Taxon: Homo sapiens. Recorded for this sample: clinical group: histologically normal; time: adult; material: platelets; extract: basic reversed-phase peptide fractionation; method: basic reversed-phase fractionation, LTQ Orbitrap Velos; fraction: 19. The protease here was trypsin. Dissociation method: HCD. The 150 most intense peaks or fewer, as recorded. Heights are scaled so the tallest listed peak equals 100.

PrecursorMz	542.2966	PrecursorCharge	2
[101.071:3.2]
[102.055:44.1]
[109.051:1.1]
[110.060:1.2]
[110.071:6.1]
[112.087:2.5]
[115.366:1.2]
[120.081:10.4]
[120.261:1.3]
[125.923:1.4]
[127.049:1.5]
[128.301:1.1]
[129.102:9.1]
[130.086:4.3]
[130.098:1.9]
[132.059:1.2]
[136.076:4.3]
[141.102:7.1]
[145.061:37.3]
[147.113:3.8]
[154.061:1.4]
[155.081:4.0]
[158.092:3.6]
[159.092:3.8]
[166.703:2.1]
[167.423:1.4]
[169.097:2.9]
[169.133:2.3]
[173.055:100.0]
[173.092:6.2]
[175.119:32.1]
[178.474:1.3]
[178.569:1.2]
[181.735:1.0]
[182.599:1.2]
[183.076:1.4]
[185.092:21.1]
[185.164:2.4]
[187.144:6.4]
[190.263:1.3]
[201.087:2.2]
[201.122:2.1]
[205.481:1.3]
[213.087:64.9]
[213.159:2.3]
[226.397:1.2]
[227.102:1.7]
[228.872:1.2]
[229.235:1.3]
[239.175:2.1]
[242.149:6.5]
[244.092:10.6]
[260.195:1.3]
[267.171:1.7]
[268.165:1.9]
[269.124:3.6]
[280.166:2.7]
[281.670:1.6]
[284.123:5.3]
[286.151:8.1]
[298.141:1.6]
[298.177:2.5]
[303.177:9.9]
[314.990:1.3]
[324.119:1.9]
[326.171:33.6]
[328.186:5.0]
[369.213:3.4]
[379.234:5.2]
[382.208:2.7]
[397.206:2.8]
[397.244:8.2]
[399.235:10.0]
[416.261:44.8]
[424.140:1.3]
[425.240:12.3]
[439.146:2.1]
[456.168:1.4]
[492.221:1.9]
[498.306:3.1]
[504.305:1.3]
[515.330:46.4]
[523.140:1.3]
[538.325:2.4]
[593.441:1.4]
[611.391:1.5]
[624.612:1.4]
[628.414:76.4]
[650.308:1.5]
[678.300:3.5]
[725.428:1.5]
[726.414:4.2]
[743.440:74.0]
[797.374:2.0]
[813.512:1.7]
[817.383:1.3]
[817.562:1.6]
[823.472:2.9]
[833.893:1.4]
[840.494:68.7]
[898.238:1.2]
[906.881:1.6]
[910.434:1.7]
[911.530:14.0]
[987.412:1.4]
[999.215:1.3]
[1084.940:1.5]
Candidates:
- (carb)-EAPDLVLQR | 0.99
Mods: carbamylation on the N-terminus
Mass error: +6.1 ppm
From protein: von Willebrand factor (VWF, P04275)
Taxon: Homo sapiens
Measured neutral mass: 1082.579 Da
Order taken from the database: none
Peak labels:
ion	m/z
y1+	175.12
y2+	303.18
y3+	416.26
y4+	515.33
y5+	628.41
y6+	743.44
y7+	840.49
y8+	911.53
b1+	173.06
b2+	244.09
b4+	456.17
y1-NH3+	158.09
y2-NH3+	286.15
y3-NH3+	399.24
y4-NH3+	498.31
y5-NH3+	611.39
y6-H2O+	725.43
y6-NH3+	726.41
y7-NH3+	823.47
b6-H2O+	650.31
a1+	145.06
internal AP-CO	141.10
internal AP	169.10
internal PD-CO	185.09
internal LV-CO	185.16
internal PD	213.09
internal LV	213.16
internal LQ	242.15
internal APD	284.12
internal PDL	326.17
internal DLV	328.19
internal APDL	397.21
internal PDLV	425.24
internal PDLVL	538.33
imm Q	101.07
imm E	102.06
imm R-NH3	112.09